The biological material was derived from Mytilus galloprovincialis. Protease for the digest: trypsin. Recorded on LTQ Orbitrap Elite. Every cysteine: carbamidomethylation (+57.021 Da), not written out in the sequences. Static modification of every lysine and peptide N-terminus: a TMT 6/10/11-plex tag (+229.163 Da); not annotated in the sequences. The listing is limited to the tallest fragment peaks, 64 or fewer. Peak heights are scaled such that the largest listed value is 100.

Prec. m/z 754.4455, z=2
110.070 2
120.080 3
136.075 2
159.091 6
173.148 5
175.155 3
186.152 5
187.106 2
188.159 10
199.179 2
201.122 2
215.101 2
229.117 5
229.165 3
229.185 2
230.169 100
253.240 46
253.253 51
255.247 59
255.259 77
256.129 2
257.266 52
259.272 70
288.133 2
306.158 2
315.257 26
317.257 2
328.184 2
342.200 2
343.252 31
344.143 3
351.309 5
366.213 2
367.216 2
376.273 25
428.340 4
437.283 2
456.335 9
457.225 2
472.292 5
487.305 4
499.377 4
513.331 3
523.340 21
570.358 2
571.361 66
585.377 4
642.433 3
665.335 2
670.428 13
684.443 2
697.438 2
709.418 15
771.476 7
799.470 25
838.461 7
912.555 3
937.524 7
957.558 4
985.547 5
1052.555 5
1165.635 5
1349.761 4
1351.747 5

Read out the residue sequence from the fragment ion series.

The neutral mass is 1506.876 Da for the 2+ precursor at m/z 754.4455.

Start at 19.018 (water plus a proton) and follow the y series from the C-terminus:
y1 376.273: +357.255 = K(+229.16)
y2 523.340: +147.067 = F
y3 709.418: +186.078 = W
y4 838.461: +129.043 = E
y5 937.524: +99.063 = V
y6 1052.555: +115.031 = D
y7 1165.635: +113.080 = L/I
From the end of the y ladder to the whole peptide (MH+): 342.25 = L/I with the terminal +229.16

Reading the b ions from the N-terminus, with a proton (1.007) as the start:
b1 343.252: +342.245 = L/I with the terminal +229.16
b2 456.335: +113.083 = L/I
b3 571.361: +115.026 = D
b4 670.428: +99.067 = V
b5 799.470: +129.042 = E
b6 985.547: +186.077 = W
Taking water and the last b ion from MH+ leaves 504.33 = a mass that would fit F + K(+229.16)

The match is LLDVEWFK (calculated mass 1506.885 Da). The steps do not tell L from I, so the letters chosen there are not shown by the ladders.

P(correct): 99%
Annotation: 120.080: imm. F, 159.091: imm. W, 230.169: whole tag, 315.257: a1, 328.184: internal LDV, 343.252: b1, 344.143: internal DVE, 376.273: y1, 428.340: a2, 456.335: b2, 457.225: internal LDVE, 523.340: y2, 571.361: b3, 642.433: a4, 670.428: b4, 709.418: y3, 771.476: a5, 799.470: b5, 838.461: y4, 937.524: y5, 957.558: a6, 985.547: b6, 1052.555: y6, 1165.635: y7